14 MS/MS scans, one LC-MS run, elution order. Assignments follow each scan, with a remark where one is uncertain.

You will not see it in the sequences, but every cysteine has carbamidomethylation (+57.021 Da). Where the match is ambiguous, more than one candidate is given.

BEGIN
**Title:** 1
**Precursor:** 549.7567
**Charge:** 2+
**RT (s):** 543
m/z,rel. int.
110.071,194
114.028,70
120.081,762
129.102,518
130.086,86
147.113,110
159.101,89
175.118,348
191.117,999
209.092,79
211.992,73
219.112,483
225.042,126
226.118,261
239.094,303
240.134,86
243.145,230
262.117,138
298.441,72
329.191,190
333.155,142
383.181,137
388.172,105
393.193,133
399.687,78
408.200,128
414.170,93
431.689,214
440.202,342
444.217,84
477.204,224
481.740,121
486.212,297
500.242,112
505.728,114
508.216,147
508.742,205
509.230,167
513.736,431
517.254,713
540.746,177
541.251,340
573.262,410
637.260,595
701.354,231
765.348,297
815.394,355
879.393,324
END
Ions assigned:
175.118  y(1)
393.193  y(3)
508.216  y(4)
637.260  y(5)
765.348  y(6)
383.181  y(6)++
879.393  y(7)
440.202  y(7)++
513.736  y(8)++
219.112  b(2)
333.155  b(3)
329.191  y(3)-CH4SO
444.217  y(4)-CH4SO
701.354  y(6)-CH4SO
815.394  y(7)-CH4SO
408.200  y(7)-CH4SO++
431.689  y(7)-NH3++
481.740  y(8)-CH4SO++
573.262  b(5)-NH3
191.117  a(2)
517.254  precursor-CH4SO++
540.746  precursor-NH3++
243.145  internal NK
262.117  internal FN
120.081  imm. F
541.251  precursor-NH3++ isotope
Candidate sequences: {"AFNKEDM[+15.9949]AR at M+1": "99%"}
Mods: oxidation on M7
Intensity explained: 71%
Residues whose order the peaks leave open: M7-A8

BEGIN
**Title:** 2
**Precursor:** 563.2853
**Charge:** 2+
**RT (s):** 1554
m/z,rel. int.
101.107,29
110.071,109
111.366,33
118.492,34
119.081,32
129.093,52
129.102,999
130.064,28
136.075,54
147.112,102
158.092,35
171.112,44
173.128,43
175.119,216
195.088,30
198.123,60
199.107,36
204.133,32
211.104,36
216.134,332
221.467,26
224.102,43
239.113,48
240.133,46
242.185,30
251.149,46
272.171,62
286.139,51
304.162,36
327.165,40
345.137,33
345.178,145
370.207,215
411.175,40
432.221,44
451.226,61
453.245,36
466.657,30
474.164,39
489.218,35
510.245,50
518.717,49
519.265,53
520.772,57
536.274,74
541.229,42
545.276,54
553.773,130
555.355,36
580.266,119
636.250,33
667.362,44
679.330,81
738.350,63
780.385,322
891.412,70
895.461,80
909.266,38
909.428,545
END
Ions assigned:
175.119  y(1)
304.162  y(2)
451.226  y(3)
580.266  y(4)
679.330  y(5)
780.385  y(6)
909.428  y(7)
519.265  y(8)++
216.134  b(2)
345.178  b(3)
158.092  y(1)-NH3
891.412  y(7)-H2O
198.123  b(2)-H2O
199.107  b(2)-NH3
327.165  b(3)-H2O
553.773  precursor-H2O++
101.107  imm. K
Candidate sequences: {"SKETVEFER at M+1": "99%"}
Mods: none
Intensity explained: 43%
Residues whose order the peaks leave open: none

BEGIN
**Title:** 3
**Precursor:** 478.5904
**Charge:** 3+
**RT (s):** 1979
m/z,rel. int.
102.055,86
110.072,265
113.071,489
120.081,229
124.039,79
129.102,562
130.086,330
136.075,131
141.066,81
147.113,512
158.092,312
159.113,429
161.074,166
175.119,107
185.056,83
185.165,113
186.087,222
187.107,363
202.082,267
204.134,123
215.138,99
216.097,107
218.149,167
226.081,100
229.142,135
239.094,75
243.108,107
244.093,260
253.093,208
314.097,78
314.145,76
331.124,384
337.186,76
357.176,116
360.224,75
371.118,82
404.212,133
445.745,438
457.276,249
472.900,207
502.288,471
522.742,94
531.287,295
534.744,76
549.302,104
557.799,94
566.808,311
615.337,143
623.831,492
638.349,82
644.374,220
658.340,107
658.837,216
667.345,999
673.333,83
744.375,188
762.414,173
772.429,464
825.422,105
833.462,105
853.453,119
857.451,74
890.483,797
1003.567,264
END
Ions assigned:
147.113  y(1)
218.149  y(2)
549.302  y(5)
833.462  y(8)
890.483  y(9)
445.745  y(9)++
1003.567  y(10)
502.288  y(10)++
566.808  y(11)++
623.831  y(12)++
667.345  y(13)++
187.107  b(2)
129.102  y(1)-H2O
130.086  y(1)-NH3
557.799  y(11)-H2O++
658.340  y(13)-H2O++
658.837  y(13)-NH3++
159.113  a(2)
186.087  internal GAG
202.082  internal SN
216.097  internal NE-CO
226.081  internal NE-H2O
244.093  internal NE
331.124  internal SNE
357.176  internal NEL
102.055  imm. E
136.075  imm. Y
Candidate sequences: {"VSNELGAGRPYAAK at M+1": "99%"}
Mods: none
Intensity explained: 59%
Residues whose order the peaks leave open: A7-R9, P10-A12

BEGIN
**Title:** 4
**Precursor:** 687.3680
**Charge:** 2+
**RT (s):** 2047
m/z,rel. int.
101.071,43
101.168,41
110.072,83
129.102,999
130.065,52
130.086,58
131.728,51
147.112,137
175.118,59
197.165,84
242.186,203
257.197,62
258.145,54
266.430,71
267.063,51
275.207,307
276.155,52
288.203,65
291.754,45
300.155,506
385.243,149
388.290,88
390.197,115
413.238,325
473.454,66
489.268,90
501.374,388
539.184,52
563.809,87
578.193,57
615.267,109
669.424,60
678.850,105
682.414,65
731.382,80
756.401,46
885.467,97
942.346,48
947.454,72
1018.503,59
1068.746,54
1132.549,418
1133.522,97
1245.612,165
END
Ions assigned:
147.112  y(1)
276.155  y(2)
390.197  y(3)
489.268  y(4)
731.382  y(6)
947.454  y(8)
1018.503  y(9)
1132.549  y(11)
1245.612  y(12)
242.186  b(2)
885.467  b(9)
129.102  y(1)-H2O
130.086  y(1)-NH3
258.145  y(2)-H2O
678.850  precursor-NH3++
Candidate sequences: {"KIGGASEIEVNEK": "99%"}
Mods: none
Intensity explained: 46%
Specificity: one end was not made by the enzyme
Residues whose order the peaks leave open: S6-E7, I8-E9

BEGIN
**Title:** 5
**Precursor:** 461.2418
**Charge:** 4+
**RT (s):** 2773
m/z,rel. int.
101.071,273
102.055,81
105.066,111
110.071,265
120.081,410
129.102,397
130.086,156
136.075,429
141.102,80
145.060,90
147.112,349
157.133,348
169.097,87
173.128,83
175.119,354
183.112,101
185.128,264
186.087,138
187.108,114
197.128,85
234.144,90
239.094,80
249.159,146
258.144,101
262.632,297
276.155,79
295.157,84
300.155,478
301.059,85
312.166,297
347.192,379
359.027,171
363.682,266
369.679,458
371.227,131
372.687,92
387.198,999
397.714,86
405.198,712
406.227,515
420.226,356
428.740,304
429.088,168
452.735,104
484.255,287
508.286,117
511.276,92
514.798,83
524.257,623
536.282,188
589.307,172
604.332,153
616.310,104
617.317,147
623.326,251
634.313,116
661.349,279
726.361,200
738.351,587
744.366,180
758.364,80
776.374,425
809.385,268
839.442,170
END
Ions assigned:
147.112  y(1)
276.155  y(2)
347.192  y(3)
604.332  y(6)
661.349  y(7)
776.374  y(8)
623.326  y(12)++
726.361  b(6)
363.682  b(6)++
839.442  b(7)
420.226  b(7)++
484.255  b(8)++
129.102  y(1)-H2O
130.086  y(1)-NH3
258.144  y(2)-H2O
758.364  y(8)-H2O
744.366  y(14)-H2O++
183.112  b(2)-NH3
101.071  imm. Q
102.055  imm. E
110.071  imm. H
Candidate sequences: {"KAHLM[+15.9949]EIQVN[+0.9840]GGSIAEK": "90%"}
Mods: oxidation on M5 and deamidation on N10
Intensity explained: 32%
Residues whose order the peaks leave open: K1-M5, G12-I14

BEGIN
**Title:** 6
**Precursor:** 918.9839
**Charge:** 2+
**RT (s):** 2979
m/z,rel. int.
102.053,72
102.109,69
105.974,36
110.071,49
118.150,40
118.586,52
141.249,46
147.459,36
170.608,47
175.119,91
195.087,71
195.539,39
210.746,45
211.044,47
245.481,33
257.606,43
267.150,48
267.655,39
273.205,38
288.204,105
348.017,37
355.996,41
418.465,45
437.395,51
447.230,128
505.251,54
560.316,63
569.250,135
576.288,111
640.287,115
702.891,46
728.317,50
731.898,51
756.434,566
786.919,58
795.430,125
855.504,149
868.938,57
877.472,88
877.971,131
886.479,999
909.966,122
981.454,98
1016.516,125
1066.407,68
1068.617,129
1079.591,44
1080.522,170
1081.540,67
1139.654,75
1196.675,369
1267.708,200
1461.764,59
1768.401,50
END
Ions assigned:
175.119  y(1)
447.230  y(4)
560.316  y(5)
756.434  y(7)
855.504  y(8)
1068.617  y(10)
1139.654  y(11)
1196.675  y(12)
1267.708  y(13)
702.891  y(14)++
795.430  y(16)++
868.938  y(17)++
569.250  b(5)
640.287  b(6)
981.454  b(10)
1080.522  b(11)
786.919  y(16)-NH3++
505.251  b(5)-CH4SO
576.288  b(6)-CH4SO
886.479  precursor-CH4SO++
909.966  precursor-NH3++
195.087  internal GH
110.071  imm. H
Candidate sequences: {"VM[+15.9949]QGHAGANVVPVIASNR at M+1": "99%"}
Mods: oxidation on M2
Intensity explained: 70%
Residues whose order the peaks leave open: Q3-G4, N9-V10, P12-V13, A15-N17

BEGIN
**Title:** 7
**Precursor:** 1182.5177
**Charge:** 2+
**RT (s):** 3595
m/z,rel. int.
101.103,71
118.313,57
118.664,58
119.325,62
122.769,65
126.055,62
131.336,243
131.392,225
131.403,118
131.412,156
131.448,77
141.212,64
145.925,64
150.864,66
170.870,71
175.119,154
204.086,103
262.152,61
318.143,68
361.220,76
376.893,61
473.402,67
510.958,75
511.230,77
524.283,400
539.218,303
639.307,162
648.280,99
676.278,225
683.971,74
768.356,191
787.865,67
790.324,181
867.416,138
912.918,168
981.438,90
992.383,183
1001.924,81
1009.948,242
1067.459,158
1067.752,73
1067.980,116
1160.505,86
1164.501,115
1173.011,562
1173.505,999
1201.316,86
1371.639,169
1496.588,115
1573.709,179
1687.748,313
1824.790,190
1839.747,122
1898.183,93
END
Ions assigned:
175.119  y(1)
262.152  y(2)
361.220  y(3)
524.283  y(4)
639.307  y(5)
768.356  y(6)
867.416  y(7)
1371.639  y(12)
1573.709  y(14)
1687.748  y(15)
1824.790  y(16)
912.918  y(16)++
981.438  y(17)++
1009.948  y(18)++
1067.459  y(19)++
539.218  b(5)
676.278  b(6)
790.324  b(7)
992.383  b(9)
1496.588  b(14)
1839.747  b(17)
1001.924  b(18)++
648.280  a(6)
1173.011  precursor-H2O++
1173.505  precursor-NH3++
Candidate sequences: {"TQDGHHNSDNSGFVVEDYVSR at M+1": "99%"}
Mods: none
Intensity explained: 68%
Residues whose order the peaks leave open: T1-Q2, S8-D9, N10-V14

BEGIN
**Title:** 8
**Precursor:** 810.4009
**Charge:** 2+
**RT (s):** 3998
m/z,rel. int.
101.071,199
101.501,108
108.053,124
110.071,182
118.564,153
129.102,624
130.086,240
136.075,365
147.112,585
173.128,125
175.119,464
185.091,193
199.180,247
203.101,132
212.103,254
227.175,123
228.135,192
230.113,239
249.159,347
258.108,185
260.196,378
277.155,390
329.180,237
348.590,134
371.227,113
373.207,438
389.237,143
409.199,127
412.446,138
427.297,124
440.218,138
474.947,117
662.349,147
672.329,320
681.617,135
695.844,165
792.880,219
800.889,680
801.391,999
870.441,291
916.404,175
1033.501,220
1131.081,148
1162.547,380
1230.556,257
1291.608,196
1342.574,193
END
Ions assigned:
147.112  y(1)
260.196  y(2)
389.237  y(3)
662.349  y(5)
870.441  y(7)
1033.501  y(8)
1162.547  y(9)
230.113  b(2)
329.180  b(3)
1230.556  b(10)
129.102  y(1)-H2O
130.086  y(1)-NH3
371.227  y(3)-H2O
212.103  b(2)-H2O
440.218  b(4)-NH3
1342.574  b(11)-NH3
101.071  a(1)
800.889  precursor-H2O++
801.391  precursor-NH3++
228.135  internal VQ
258.108  internal QE
110.071  imm. H
136.075  imm. Y
Candidate sequences: {"QTVQEYAHCLELK at M+1": "98%"}
Mods: only the fixed ones
Intensity explained: 60%
Residues whose order the peaks leave open: Q1-T2, A7-H8, C9-L10

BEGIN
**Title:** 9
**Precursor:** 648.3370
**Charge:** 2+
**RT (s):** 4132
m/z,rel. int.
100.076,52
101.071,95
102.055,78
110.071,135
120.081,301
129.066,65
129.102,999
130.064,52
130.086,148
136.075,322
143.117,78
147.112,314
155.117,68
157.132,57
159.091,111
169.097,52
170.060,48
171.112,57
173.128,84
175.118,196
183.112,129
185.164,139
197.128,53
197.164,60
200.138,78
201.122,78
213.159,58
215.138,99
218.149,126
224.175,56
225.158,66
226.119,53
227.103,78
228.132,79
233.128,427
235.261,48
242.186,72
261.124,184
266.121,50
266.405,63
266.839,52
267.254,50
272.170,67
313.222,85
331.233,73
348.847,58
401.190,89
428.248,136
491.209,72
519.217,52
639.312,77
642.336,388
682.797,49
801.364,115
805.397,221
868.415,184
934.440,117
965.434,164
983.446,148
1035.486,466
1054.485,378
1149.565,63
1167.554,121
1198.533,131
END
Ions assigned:
147.112  y(1)
218.149  y(2)
331.233  y(3)
868.415  y(8)
983.446  y(9)
1054.485  y(10)
1167.554  y(11)
242.186  b(2)
313.222  b(3)
428.248  b(4)
965.434  b(9)
1149.565  b(11)
129.102  y(1)-H2O
130.086  y(1)-NH3
200.138  y(2)-H2O
201.122  y(2)-NH3
224.175  b(2)-H2O
225.158  b(2)-NH3
120.081  imm. F
Candidate sequences: {"KLAN[+0.9840]GSMFDIAK": "99%"}
Mods: deamidation on N4
Intensity explained: 41%
Residues whose order the peaks leave open: G5-D9

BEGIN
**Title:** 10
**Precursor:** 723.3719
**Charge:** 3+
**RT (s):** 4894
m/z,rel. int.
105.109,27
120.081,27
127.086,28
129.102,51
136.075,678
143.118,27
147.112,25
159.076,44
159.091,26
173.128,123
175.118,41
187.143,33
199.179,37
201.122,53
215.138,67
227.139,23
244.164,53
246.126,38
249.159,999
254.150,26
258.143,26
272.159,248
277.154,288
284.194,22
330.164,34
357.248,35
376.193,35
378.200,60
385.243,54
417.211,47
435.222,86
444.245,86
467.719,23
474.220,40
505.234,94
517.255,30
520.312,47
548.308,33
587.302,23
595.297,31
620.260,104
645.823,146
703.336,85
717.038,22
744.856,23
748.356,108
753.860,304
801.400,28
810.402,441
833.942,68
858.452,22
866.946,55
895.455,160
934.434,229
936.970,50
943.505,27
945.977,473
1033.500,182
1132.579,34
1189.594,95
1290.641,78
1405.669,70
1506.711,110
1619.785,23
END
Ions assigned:
175.118  y(1)
376.193  y(3)
505.234  y(4)
620.260  y(5)
748.356  y(6)
934.434  y(7)
467.719  y(7)++
1033.500  y(8)
517.255  y(8)++
1132.579  y(9)
1189.594  y(10)
595.297  y(10)++
1290.641  y(11)
645.823  y(11)++
1405.669  y(12)
703.336  y(12)++
1506.711  y(13)
753.860  y(13)++
1619.785  y(14)
810.402  y(14)++
866.946  y(15)++
895.455  y(16)++
945.977  y(17)++
277.154  b(2)
378.200  b(3)
435.222  b(4)
548.308  b(5)
744.856  y(13)-H2O++
801.400  y(14)-H2O++
936.970  y(17)-H2O++
417.211  b(4)-H2O
249.159  a(2)
520.312  a(5)
717.038  precursor-H2O+++
159.076  internal TG
187.143  internal IT-CO
215.138  internal IT
254.150  internal ITG-H2O
258.143  internal TGV
272.159  internal ITG
284.194  internal GII
330.164  internal ITD
385.243  internal ITGI
136.075  imm. Y
159.091  imm. W
Candidate sequences: {"YITGIITDTGVVWKDENSR at M+1": "99%"}
Mods: none
Intensity explained: 88%
Residues whose order the peaks leave open: Y1-I2, N17-S18

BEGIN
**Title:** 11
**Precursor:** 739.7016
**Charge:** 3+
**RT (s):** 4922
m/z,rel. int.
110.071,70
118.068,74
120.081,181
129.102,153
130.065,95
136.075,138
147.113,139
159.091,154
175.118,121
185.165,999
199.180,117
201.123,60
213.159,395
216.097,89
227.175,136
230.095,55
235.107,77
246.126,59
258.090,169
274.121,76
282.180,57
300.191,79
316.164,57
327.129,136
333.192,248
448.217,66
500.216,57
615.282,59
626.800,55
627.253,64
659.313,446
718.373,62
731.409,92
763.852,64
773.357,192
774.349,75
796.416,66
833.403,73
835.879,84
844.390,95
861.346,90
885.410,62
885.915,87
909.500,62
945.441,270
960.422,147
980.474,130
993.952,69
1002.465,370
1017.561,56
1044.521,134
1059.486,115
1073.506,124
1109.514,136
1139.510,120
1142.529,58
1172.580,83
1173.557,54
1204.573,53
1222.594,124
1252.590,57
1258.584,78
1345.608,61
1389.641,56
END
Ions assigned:
147.113  y(1)
333.192  y(2)
448.217  y(3)
659.313  y(5)
773.357  y(6)
844.390  y(7)
945.441  y(8)
1044.521  y(9)
1389.641  y(12)
763.852  y(13)++
835.879  y(15)++
885.410  y(16)++
1002.465  y(18)++
213.159  b(2)
300.191  b(3)
1073.506  b(10)
1172.580  b(11)
129.102  y(1)-H2O
316.164  y(2)-NH3
216.097  y(3)-NH3++
993.952  y(18)-NH3++
282.180  b(3)-H2O
185.165  a(2)
201.123  internal VT
235.107  internal SF
327.129  internal PND
110.071  imm. H
120.081  imm. F
159.091  imm. W
885.915  y(16)++ isotope
Candidate sequences: {"IVSFVGSHMDVVTANPNDWK at M+1": "99%"}
Mods: none
Intensity explained: 63%
Residues whose order the peaks leave open: I1-V2, G6-S7, M9-D10, P16-N17

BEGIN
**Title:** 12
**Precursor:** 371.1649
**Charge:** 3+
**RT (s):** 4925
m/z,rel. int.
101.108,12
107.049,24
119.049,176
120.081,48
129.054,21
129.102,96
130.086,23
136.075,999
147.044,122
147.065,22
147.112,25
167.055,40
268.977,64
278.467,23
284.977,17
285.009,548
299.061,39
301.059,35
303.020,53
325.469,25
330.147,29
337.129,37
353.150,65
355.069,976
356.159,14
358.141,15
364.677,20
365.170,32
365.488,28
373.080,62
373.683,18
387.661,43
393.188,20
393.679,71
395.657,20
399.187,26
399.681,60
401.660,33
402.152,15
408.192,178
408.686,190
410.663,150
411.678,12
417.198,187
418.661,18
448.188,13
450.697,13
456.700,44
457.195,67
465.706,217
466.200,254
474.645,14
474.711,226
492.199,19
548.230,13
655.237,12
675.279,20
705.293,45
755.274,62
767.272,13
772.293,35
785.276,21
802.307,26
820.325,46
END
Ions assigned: nothing assigned
Candidate sequences: none found

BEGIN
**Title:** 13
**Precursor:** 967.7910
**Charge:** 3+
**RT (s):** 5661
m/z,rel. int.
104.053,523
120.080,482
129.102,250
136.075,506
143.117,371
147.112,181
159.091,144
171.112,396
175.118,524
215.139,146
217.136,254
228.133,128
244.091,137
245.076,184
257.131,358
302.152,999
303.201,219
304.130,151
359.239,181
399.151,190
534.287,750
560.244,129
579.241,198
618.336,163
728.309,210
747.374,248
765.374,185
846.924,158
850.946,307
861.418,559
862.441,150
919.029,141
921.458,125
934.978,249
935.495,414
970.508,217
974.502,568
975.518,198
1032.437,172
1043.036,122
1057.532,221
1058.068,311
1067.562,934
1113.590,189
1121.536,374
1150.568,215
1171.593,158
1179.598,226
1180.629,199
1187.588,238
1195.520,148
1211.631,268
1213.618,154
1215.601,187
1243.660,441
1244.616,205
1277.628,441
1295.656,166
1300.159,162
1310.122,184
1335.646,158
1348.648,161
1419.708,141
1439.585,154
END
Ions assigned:
175.118  y(1)
359.239  y(3)
618.336  y(5)
747.374  y(6)
861.418  y(7)
974.502  y(8)
1121.536  y(9)
1277.628  y(11)
1348.648  y(12)
171.112  b(2)
560.244  b(6)
1032.437  b(10)
1195.520  b(11)
1439.585  b(13)
1057.532  y(9)-CH4SO
728.309  b(7)-H2O
143.117  a(2)
228.133  internal AGV
304.130  internal GVM[+15.9949]
104.053  imm. M
136.075  imm. Y
159.091  imm. W
Candidate sequences: {"VATCGAWSQAYDELAGVM[+15.9949]INEMQAIR at M+1": "90%"}
Mods: oxidation on M18
Intensity explained: 37%
Residues whose order the peaks leave open: V1-A2, T3-A6, W7-A10, D12-E13, G16-V17, M22-Q23, A24-I25

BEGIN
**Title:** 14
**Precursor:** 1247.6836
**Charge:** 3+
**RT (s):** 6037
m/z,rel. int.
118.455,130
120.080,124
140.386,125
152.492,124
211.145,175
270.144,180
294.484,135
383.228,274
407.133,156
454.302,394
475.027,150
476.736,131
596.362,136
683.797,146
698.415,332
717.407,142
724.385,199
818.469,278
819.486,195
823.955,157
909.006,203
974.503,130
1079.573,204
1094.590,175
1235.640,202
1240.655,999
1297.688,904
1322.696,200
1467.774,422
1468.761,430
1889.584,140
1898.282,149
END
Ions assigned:
454.302  y(4)
698.415  y(6)
1240.655  y(12)
1297.688  y(13)
1467.774  y(15)
270.144  b(3)
383.228  b(4)
818.469  b(9)
1235.640  b(14)
1322.696  b(15)
211.145  internal PL
120.080  imm. F
Candidate sequences: {"ATPLPPAAVSSTAASPLLAVDDLLGLGPSASAEPFPPLK at M+2": "90%"}
Mods: none
Intensity explained: 57%
Residues whose order the peaks leave open: A1-P3, P5-V9, S10-A14, P16-L24, G25-L26, P28-E33, P34-F35, P36-K39

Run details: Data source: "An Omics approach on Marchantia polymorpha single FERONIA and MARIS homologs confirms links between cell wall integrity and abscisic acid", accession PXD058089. Sample organism: Marchantia polymorpha. Experimental condition: run type: fraction series; material: thallus with rhizoids; pooled conditions: Tak-1, Tak-2, Mpfer-1, Mpmri-1; extract: strong cation exchange fractionation; fraction: SCX fraction 8. The peptides come from proteins digested with trypsin. Instrument: Q Exactive Plus, HCD.